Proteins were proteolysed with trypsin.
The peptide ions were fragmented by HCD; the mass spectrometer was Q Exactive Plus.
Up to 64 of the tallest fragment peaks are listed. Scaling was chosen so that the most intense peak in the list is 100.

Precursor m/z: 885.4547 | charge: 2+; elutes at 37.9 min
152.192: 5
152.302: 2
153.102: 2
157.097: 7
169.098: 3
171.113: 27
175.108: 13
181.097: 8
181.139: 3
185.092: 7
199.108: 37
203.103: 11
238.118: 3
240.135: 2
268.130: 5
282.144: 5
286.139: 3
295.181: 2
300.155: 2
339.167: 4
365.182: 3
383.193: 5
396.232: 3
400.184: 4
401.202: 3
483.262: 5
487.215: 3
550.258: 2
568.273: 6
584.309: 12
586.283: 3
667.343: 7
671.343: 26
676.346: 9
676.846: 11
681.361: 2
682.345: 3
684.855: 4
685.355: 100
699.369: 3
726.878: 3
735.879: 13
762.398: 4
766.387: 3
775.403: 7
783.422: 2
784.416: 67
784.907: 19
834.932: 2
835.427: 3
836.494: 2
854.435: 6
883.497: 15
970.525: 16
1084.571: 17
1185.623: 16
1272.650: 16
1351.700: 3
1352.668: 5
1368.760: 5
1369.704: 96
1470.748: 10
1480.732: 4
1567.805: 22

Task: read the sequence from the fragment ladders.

In neutral form, the 2+ precursor at m/z 885.4547 has a mass of 1768.895 Da.

y ladder from the C-terminus, baseline water + proton = 19.018:
y1 181.139: +162.121 = R(+6.02)
y2 295.181: +114.042 = N
y3 396.232: +101.051 = T
y4 483.262: +87.030 = S
y5 584.309: +101.047 = T
y6 671.343: +87.034 = S
y8 883.497: +212.154 = a gap that may be L/I + V (this step gives no order)
y9 970.525: +87.028 = S
y10 1084.571: +114.046 = N
y11 1185.623: +101.052 = T
y12 1272.650: +87.027 = S
y13 1369.704: +97.054 = P
y14 1470.748: +101.044 = T
y15 1567.805: +97.057 = P
Remainder from the last y ion to MH+: 202.10 = a gap that may be A + M, or C + V, or T + T (this step gives no order)

b series read N-terminus first; origin at a proton (1.007):
b2 203.103: +202.096 = a gap that may be A + M, or C + V, or T + T (this step gives no order)
b3 300.155: +97.052 = P
b4 401.202: +101.047 = T

These steps get as far as (202.096 Da)PTPSTNS(212.154 Da)STSTNR[Label:13C(6)], leaving the gaps open.

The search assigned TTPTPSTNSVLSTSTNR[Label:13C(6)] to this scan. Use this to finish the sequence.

202.096 Da is TT, whose residues add up to 202.095.
212.154 Da is VL, whose residues add up to 212.152.
The whole peptide comes to 1768.890 Da, against 1768.895 measured.

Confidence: almost certain
Annotation: 171.113: internal TP-28, 175.108: a2, 181.097: internal TP-18, 181.139: y1, 185.092: b2-18, 199.108: internal TP, 203.103: b2, 268.130: internal TPS-18, 282.144: b3-18, 286.139: internal TPS, 295.181: y2, 300.155: b3, 383.193: b4-18, 396.232: y3, 400.184: internal PSTN, 401.202: b4, 483.262: y4, 487.215: internal PSTNS, 584.309: y5, 586.283: internal PSTNSV, 671.343: y6, 676.346: y13-18(2+), 676.846: y13-17(2+), 685.355: y13(2+), 726.878: y14-18(2+), 735.879: y14(2+), 775.403: y15-18(2+), 834.932: y16(2+), 835.427: y16(2+)+i, 883.497: y8, 970.525: y9, 1084.571: y10, 1185.623: y11, 1272.650: y12, 1351.700: y13-18, 1352.668: y13-17, 1369.704: y13, 1470.748: y14, 1567.805: y15